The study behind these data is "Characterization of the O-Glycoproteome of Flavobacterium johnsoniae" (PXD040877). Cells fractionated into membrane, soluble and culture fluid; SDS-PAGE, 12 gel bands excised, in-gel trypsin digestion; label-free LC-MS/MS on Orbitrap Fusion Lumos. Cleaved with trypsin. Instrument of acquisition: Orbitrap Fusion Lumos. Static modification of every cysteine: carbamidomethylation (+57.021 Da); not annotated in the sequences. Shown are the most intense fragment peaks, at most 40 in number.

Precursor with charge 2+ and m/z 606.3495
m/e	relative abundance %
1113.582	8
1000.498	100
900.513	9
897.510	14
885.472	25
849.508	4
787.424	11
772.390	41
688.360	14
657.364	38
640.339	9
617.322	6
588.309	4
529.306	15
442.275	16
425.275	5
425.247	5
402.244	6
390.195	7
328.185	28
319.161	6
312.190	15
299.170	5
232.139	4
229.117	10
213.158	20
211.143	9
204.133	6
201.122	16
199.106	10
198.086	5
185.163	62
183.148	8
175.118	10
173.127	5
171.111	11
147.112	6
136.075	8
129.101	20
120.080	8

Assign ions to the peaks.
{"y1-18": 129.10, "y1": 147.11, "a2": 171.11, "b2": 199.11, "y2": 204.13, "b3": 312.19, "y3": 319.16, "y4": 390.20, "b4": 425.28, "y7": 617.32, "y8": 688.36, "y9": 787.42, "y10": 900.51}

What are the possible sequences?
TPIIVAGGIADGK (high, 99%)
Probable co-eluting peptide: VIDIDQSPIGR, charge 2, m/z 606.83; its peaks: y1 175.12, b2 213.16, y2 232.14, b3 328.19, y4 442.28, y5 529.31, y6 657.36, y7 772.39, y8 885.47, y9 1000.50, y10 1113.58